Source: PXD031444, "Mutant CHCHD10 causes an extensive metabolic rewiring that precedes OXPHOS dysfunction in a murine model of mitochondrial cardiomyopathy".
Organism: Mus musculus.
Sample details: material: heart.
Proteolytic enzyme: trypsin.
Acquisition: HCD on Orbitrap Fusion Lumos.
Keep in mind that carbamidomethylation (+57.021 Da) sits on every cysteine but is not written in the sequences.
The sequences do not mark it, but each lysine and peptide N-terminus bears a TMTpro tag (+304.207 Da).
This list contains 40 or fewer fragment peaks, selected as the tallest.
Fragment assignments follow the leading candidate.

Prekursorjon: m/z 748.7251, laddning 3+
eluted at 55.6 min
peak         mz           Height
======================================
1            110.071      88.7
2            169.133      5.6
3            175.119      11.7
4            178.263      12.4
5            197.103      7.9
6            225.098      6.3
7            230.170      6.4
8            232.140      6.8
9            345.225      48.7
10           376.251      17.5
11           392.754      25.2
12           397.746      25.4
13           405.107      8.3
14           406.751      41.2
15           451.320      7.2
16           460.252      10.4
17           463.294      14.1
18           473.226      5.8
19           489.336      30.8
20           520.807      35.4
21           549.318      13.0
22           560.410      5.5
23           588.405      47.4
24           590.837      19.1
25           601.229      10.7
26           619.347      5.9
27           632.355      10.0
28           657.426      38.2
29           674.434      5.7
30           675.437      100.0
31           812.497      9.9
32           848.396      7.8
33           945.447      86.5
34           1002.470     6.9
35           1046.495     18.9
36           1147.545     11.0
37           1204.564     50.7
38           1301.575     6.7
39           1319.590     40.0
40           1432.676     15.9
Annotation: 110.071: Imm-H | 175.119: y1+ | 197.103: int. SH-CO | 225.098: int. SH | 232.140: y2+ | 345.225: y3+ | 376.251: b1+ | 397.746: b5-H2O++ | 405.107: int. CED | 406.751: b5++ | 460.252: y4+ | 463.294: b6++ | 473.226: y8++ | 489.336: b2+ | 520.807: b7++ | 549.318: b8++ | 560.410: a3+ | 588.405: b3+ | 590.837: b9-H2O++ | 601.229: int. PVCED | 657.426: b4-H2O+ | 675.437: b4+ | 812.497: b5+ | 848.396: y7+ | 945.447: y8+ | 1046.495: y9+ | 1147.545: y10+ | 1204.564: y11+ | 1301.575: y12-H2O+ | 1319.590: y12+ | 1432.676: y13+
ID: ALVSHLDGTTPVCEDIGR
Confidence in the match: high, 99%
Runners-up: none
PTMs: only the fixed ones
Formula: C89[13C]7H159N25[15N]2O32S
Precursor error: -0.3 ppm
Explained intensity: 91%
Protein: Cytochrome b-c1 complex subunit 1, mitochondrial (Uqcrc1, Q9CZ13)
Location: 398-415
Organism: Mus musculus
Neutral mass: 2243.153 Da